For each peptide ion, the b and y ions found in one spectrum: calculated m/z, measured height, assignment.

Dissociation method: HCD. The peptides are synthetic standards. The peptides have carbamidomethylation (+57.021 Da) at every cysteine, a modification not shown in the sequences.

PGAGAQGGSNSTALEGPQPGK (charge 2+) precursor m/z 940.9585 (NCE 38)
• 301.187,100% y(3)
• 283.140,25% b(4)
• 583.320,23% y(6)
• 204.134,22% y(2)
• 226.119,21% b(3)
• 155.081,21% b(2)
• 354.177,13% b(5)
• 482.236,11% b(6)
• 147.113,9% y(1)
• 712.362,9% y(7)
• 1056.470,7% b(13)
• 526.298,7% y(5)
• 825.446,6% y(8)
• 896.484,5% y(9)
• 797.354,5% b(10)
• 1399.681,4% y(15)
• 985.433,3% b(12)
• 997.531,3% y(10)
• 1169.555,3% b(14)
• 683.311,3% b(9)
• 1084.563,3% y(11)
• 596.279,2% b(8)
• 539.257,2% b(7)
• 884.386,2% b(11)
• 1355.619,2% b(16)
• 1298.597,2% b(15)
• 1580.730,2% b(18)
• 1198.606,1% y(12)
• 1342.660,1% y(14)
• 1285.638,1% y(13)

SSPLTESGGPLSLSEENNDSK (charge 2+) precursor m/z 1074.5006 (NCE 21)
• 987.469,100% y(19)(2+)
• 922.375,45% y(8)
• 1533.703,44% y(15)
• 1332.628,40% y(12)
• 1122.491,40% y(10)
• 1446.671,28% y(14)
• 1035.459,28% y(9)
• 1662.745,24% y(16)
• 816.373,24% b(9)
• 1226.626,23% b(13)
• 577.258,22% y(5)
• 1389.649,21% y(13)
• 702.330,20% b(7)
• 1763.793,19% y(17)
• 234.145,17% y(2)
• 615.298,17% b(6)
• 835.343,16% y(7)
• 349.172,15% y(3)
• 1571.744,15% b(16)
• 1030.985,12% y(20)(2+)
• 706.300,12% y(6)
• 1026.510,11% b(11)

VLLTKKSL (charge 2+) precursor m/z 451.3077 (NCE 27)
• 689.456,100% y(6)
• 213.160,81% b(2)
• 401.773,75% y(7)(2+)
• 345.231,55% y(6)(2+)
• 576.372,48% y(5)
• 347.229,23% y(3)
• 475.324,17% y(4)
• 802.540,16% y(7)
• 219.134,8% y(2)
• 326.244,6% b(3)
• 385.760,4% b(7)(2+)
• 132.102,4% y(1)
• 683.481,4% b(6)
• 427.292,3% b(4)
• 288.689,2% y(5)(2+)
• 770.513,2% b(7)
• 555.386,1% b(5)
• 342.244,1% b(6)(2+)

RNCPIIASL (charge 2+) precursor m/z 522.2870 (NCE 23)
• 825.440,100% b(7)
• 754.403,100% b(6)
• 219.134,79% y(2)
• 641.319,50% b(5)
• 413.224,49% b(7)(2+)
• 377.705,34% b(6)(2+)
• 132.102,31% y(1)
• 290.171,25% y(3)
• 912.472,25% b(8)
• 321.163,21% b(5)(2+)
• 456.740,21% b(8)(2+)
• 431.182,8% b(3)
• 403.255,6% y(4)

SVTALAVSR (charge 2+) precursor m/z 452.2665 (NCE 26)
• 717.425,100% y(7)
• 545.341,40% y(5)
• 432.257,35% y(4)
• 187.108,29% b(2)
• 616.378,28% y(6)
• 361.219,11% y(3)
• 288.155,9% b(3)
• 359.216,4% y(7)(2+)
• 262.151,4% y(2)
• 273.174,3% y(5)(2+)
• 472.277,2% b(5)
• 175.119,2% y(1)
• 543.314,1% b(6)
• 408.751,1% y(8)(2+)
• 308.692,1% y(6)(2+)

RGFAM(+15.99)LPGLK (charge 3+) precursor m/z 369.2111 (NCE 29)
• 432.235,100% b(4)
• 414.271,65% y(4)
• 579.271,41% b(5)
• 361.198,20% b(3)
• 317.218,20% y(3)
• 147.113,16% y(1)
• 260.197,11% y(2)
• 207.639,11% y(4)(2+)
• 527.355,9% y(5)
• 290.139,4% b(5)(2+)
• 214.130,2% b(2)
• 692.355,2% b(6)
• 216.621,1% b(4)(2+)
• 674.391,1% y(6)

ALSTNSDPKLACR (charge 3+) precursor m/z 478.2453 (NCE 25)
• 624.804,100% y(11)(2+)
• 372.713,30% y(6)(2+)
• 581.288,10% y(10)(2+)
• 373.208,10% b(4)
• 185.128,9% b(2)
• 744.419,8% y(6)
• 530.764,6% y(9)(2+)
• 681.346,4% y(12)(2+)
• 519.271,4% y(4)
• 689.310,2% b(7)
• 473.742,2% y(8)(2+)
• 272.160,1% b(3)
• 406.187,1% y(3)
• 946.477,1% y(8)
• 647.366,1% y(5)
• 175.119,1% y(1)
• 859.445,1% y(7)
• 487.251,1% b(5)

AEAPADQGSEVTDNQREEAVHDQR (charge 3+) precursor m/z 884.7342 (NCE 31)
• 303.178,100% y(2)
• 985.452,61% y(17)(2+)
• 201.087,57% b(2)
• 1106.994,40% y(19)(2+)
• 1191.039,38% y(21)(2+)
• 691.332,34% y(11)(2+)
• 1049.470,30% b(20)(2+)
• 1049.481,30% y(18)(2+)
• 1142.513,28% y(20)(2+)
• 799.369,21% y(13)(2+)
• 956.941,18% y(16)(2+)
• 848.904,18% y(14)(2+)
• 272.124,13% b(3)
• 913.425,12% y(15)(2+)
• 1226.558,7% y(22)(2+)
• 748.845,6% y(12)(2+)
• 725.369,6% y(6)
• 175.119,6% y(1)
• 555.263,5% y(4)
• 418.204,3% y(3)
• 683.299,3% b(7)
• 983.454,3% y(8)
• 854.411,2% y(7)
• 369.177,2% b(4)
• 1381.657,2% y(11)
• 440.214,2% b(5)
• 654.332,2% y(5)
• 740.321,2% b(8)
• 1669.741,1% b(16)
• 956.396,1% b(10)
• 1055.464,1% b(11)
• 570.281,1% y(9)(2+)
• 278.135,1% y(4)(2+)
• 827.353,1% b(9)
• 634.311,1% y(10)(2+)
• 964.417,1% b(18)(2+)

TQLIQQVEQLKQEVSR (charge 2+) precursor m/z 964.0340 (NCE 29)
• 343.198,100% b(3)
• 230.114,66% b(2)
• 1471.786,64% y(12)
• 1116.601,62% y(9)
• 849.481,52% y(14)(2+)
• 1215.669,48% y(10)
• 1343.728,42% y(11)
• 618.321,37% y(5)
• 792.939,32% y(13)(2+)
• 746.416,27% y(6)
• 987.558,23% y(8)
• 859.500,22% y(7)
• 456.282,21% b(4)
• 736.397,19% y(12)(2+)
• 1584.870,17% y(13)
• 490.262,15% y(4)
• 175.119,14% y(1)
• 361.219,13% y(3)
• 262.151,12% y(2)
• 712.399,10% b(6)
• 584.340,9% b(5)
• 811.467,9% b(7)
• 1181.652,8% b(10)
• 1697.954,7% y(14)
• 1566.849,7% b(13)
• 940.510,6% b(8)
• 1068.568,6% b(9)
• 672.367,5% y(11)(2+)
• 1437.806,5% b(12)
• 913.510,4% y(15)(2+)

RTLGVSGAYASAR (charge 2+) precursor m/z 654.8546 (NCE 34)
• 175.119,100% y(1)
• 1152.601,66% y(12)
• 742.421,59% b(8)
• 938.469,43% y(10)
• 782.379,41% y(8)
• 1051.553,41% y(11)
• 905.484,32% b(9)
• 976.521,31% b(10)
• 1134.590,29% b(12)
• 1063.553,19% b(11)
• 671.383,17% b(7)
• 695.347,16% y(7)
• 881.448,12% y(9)
• 527.330,10% b(5)
• 453.246,9% b(9)(2+)
• 246.156,8% y(2)
• 371.714,8% b(8)(2+)
• 567.289,8% y(5)
• 333.188,8% y(3)
• 404.225,8% y(4)
• 638.326,7% y(6)
• 258.156,7% b(2)
• 614.362,6% b(6)
• 428.262,6% b(4)
• 488.764,5% b(10)(2+)
• 371.240,4% b(3)
• 532.280,3% b(11)(2+)
• 576.804,2% y(12)(2+)

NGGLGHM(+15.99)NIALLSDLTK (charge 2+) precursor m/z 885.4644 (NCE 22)
• 799.932,100% y(15)(2+)
• 714.879,97% y(13)(2+)
• 563.304,69% y(5)
• 828.443,57% y(16)(2+)
• 1234.671,55% y(11)
• 812.412,52% b(16)(2+)
• 1207.625,52% b(12)
• 771.421,45% y(14)(2+)
• 676.388,45% y(6)
• 248.160,44% y(2)
• 860.509,42% y(8)
• 361.245,42% y(3)
• 1094.541,41% b(11)
• 686.369,40% y(12)(2+)
• 1087.636,39% y(10)
• 1428.752,37% y(13)
• 910.420,36% b(9)
• 981.457,31% b(10)
• 789.472,30% y(7)
• 536.258,30% b(6)
• 1522.768,30% b(15)
• 476.271,28% y(4)
• 1409.684,27% b(14)
• 683.293,27% b(7)
• 705.346,25% b(14)(2+)
• 147.113,23% y(1)
• 229.093,20% b(3)